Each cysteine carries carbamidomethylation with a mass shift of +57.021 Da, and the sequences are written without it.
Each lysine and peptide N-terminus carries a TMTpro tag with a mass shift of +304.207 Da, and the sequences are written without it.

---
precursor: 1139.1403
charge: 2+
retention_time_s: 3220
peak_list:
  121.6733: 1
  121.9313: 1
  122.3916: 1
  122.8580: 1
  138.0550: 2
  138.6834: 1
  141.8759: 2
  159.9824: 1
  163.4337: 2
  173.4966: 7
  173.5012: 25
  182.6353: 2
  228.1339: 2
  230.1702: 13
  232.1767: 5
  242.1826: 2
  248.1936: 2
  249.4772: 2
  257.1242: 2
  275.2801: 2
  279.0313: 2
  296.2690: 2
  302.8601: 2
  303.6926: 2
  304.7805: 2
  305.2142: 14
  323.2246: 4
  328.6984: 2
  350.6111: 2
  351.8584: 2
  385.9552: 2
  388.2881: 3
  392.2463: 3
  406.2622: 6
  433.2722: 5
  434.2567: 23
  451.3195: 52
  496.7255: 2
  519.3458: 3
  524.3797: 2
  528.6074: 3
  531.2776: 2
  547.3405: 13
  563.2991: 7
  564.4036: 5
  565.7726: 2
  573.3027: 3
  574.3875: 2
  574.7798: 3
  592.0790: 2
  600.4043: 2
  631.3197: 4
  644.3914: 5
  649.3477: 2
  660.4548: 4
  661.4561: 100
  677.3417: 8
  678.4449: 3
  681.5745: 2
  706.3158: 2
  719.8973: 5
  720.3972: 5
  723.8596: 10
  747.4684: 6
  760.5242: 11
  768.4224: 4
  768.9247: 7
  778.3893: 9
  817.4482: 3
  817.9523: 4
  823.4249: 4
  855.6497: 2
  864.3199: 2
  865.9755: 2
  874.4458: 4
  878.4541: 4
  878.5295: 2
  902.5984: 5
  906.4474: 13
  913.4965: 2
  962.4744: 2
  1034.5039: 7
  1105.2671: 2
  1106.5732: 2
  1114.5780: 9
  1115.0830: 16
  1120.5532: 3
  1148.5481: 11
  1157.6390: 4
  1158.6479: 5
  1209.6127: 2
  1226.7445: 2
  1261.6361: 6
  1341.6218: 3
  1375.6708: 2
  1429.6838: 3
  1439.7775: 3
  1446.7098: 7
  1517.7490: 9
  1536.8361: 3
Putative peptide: EENTQQNLNAAVPIK (confidence 0.99)
Molecular formula: C86[13C]14H167N23[15N]4O32
Theoretical neutral mass: 2276.2622 Da
Precursor error: +1.7 ppm
Explained intensity: 53%
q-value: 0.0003
Peaks accounted for: 661.4561 is y3; 451.3195 is y1; 434.2567 is b1; 305.2142 is whole tag; 906.4474 is b5; 1148.5481 is b7; 760.5242 is y4; 1517.7490 is b11; 778.3893 is b4; 677.3417 is b3; 1034.5039 is b6; 1446.7098 is b10; 563.2991 is b2; 406.2622 is a1; 1261.6361 is b8; 564.4036 is y2; 902.5984 is y6; 878.4541 is a5; 1120.5532 is a7; 1429.6838 is b10-NH3; 649.3477 is a3; 1375.6708 is b9; 257.1242 is int. QQ; 1226.7445 is y9-NH3; 228.1339 is int. NL

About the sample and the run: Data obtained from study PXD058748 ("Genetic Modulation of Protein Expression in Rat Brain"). The sample under study is from Rattus norvegicus. The sample: material: whole brain. Digested with trypsin. Tandem mass spectra were obtained on Orbitrap Fusion by means of HCD fragmentation.